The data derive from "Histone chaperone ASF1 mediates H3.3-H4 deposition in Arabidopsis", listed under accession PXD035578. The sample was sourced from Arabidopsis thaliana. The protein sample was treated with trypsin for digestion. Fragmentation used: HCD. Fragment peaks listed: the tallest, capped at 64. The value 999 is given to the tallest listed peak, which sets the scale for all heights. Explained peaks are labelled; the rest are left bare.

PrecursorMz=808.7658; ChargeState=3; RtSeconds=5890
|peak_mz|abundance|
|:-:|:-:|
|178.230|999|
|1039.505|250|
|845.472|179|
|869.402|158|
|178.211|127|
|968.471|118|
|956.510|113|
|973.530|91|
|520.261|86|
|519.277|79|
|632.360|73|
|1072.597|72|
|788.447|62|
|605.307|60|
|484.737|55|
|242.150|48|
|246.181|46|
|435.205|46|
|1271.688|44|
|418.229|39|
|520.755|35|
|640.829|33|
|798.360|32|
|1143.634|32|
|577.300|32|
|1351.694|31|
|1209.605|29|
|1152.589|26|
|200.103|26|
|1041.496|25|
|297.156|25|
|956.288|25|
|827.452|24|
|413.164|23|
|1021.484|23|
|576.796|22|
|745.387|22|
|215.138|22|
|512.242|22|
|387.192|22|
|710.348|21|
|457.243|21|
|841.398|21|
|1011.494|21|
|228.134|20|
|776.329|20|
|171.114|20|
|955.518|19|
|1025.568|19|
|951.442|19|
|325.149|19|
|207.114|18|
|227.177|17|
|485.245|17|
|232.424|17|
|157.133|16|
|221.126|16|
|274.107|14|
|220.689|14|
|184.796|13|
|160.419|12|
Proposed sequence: unassigned
Observed mass: 2423.276 Da